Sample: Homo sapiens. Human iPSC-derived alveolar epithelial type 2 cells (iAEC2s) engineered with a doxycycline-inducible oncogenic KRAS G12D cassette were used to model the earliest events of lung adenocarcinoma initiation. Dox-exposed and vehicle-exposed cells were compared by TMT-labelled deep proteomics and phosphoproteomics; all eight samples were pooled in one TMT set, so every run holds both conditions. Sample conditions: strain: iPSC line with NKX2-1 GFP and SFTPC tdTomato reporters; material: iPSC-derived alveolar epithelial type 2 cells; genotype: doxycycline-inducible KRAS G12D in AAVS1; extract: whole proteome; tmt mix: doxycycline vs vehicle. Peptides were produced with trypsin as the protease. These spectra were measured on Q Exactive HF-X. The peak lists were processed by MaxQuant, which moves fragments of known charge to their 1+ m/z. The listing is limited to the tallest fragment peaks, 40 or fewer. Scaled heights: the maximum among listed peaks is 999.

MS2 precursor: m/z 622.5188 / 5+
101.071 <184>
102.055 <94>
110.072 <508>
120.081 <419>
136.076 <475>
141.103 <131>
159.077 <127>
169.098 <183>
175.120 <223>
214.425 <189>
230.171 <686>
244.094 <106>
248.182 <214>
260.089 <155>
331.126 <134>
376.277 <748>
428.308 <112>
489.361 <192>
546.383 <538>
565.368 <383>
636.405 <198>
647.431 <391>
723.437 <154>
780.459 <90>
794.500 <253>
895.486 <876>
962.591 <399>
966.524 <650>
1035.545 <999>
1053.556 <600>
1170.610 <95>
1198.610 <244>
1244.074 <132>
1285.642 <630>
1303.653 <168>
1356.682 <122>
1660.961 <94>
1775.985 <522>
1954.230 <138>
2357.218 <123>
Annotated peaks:
* 376.277 = y1 +K[TMT6plex]
* 489.361 = y2 +I
* 546.383 = y3 +G
* 647.431 = y4 +T
* 794.500 = y5 +F
* 962.591 = y7 +PA
* 428.308 = b2 +[TMT6plex]-VV
* 565.368 = b3 +H
* 636.405 = b4 +A
* 723.437 = b5 +S
* 780.459 = b6 +G
* 895.486 = b7 +D
* 966.524 = b8 +A
* 1053.556 = b9 +S
* 1303.653 = b11 +YS
* 1035.545 = b9-H2O
* 1198.610 = b10-H2O
* 1285.642 = b11-H2O
* 1356.682 = b12-H2O
* 141.103 = int(PA-CO)
* 159.077 = int(AS)
* 169.098 = int(PA)
* 244.094 = int(GDA)
* 260.089 = int(SGD)
* 331.126 = int(ASGD)
* 101.071 = immonium Q
* 110.072 = immonium H
* 120.081 = immonium F
* 136.076 = immonium Y
* 230.171 = intact tag
Likeliest peptide: [TMT6plex]-VVHASGDASYSAGDSGDAAAQPAFTGIK[TMT6plex]
Est. probability: 99%
Lower-ranked matches: none in contention
Modified residues: a TMT 6/10/11-plex tag on the N-terminus and a TMT 6/10/11-plex tag on K28 | Bonds covered: 15 of 27 | Protein: Band 4.1-like protein 3 (EPB41L3, Q9Y2J2) | Residues: 863-890 | Organism: Homo sapiens | Order not fixed by the main ion series: V1-V2, Y10-S11, A12-Q21, P22-A23